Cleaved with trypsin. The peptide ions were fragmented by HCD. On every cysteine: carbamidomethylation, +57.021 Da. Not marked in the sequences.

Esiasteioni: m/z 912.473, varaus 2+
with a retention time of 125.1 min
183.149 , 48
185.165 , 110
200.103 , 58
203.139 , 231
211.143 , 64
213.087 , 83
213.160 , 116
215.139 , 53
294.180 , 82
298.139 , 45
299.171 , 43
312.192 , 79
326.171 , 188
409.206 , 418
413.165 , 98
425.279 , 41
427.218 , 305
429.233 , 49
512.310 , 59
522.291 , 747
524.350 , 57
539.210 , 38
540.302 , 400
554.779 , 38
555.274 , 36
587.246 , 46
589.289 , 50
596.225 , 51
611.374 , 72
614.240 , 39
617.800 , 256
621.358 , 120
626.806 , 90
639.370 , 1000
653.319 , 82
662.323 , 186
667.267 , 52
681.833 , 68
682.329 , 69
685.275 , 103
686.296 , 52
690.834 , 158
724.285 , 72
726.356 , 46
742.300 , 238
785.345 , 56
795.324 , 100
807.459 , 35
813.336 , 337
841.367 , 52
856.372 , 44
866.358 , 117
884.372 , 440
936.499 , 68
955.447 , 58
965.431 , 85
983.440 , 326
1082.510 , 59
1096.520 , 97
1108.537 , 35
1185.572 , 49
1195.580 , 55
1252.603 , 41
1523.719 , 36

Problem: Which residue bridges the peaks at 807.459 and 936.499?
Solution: Taking the difference yields 129.040, in agreement with glutamate (E), residue mass 129.043.

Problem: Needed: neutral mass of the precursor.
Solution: 1822.931 Da, i.e. (m/z − 1.00728) × 2.

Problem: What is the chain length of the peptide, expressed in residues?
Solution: The peptide has 20 residues.

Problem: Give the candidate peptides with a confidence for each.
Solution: DPITIVPAEDGSGAGAAVIA [near certain, 99%]

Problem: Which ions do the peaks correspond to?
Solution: 639.370 (b6), 522.291 (b5-H2O), 409.206 (b4-H2O), 540.302 (b5), 427.218 (b4), 203.139 (y2), 326.171 (b3), 621.358 (b6-H2O), 213.160 (internal IV), 185.165 (internal IV-CO), 413.165 (internal PAED), 213.087 (b2), 294.180 (internal PIT-H2O), 312.192 (internal PIT), 611.374 (a6), 936.499 (b9), 211.143 (internal PI), 512.310 (a5), 200.103 (internal AGA), 1195.580 (b12), 215.139 (internal IT), 1185.572 (y14), 183.149 (internal PI-CO), 298.139 (internal PAE), 299.171 (internal GAAV), 1252.603 (b13), 807.459 (b8)

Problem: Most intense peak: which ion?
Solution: It is b6 at m/z 639.370: the first 6 residues (DPITIV), charge 1+.

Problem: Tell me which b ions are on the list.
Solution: b2, b3, b4, b5, b6, b8, b9, b12 and b13.

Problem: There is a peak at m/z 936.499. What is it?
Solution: Ion: b9. m/z: 936.499. Corresponds to the first 9 residues (DPITIVPAE), charge 1+.

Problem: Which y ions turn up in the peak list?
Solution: y2 and y14.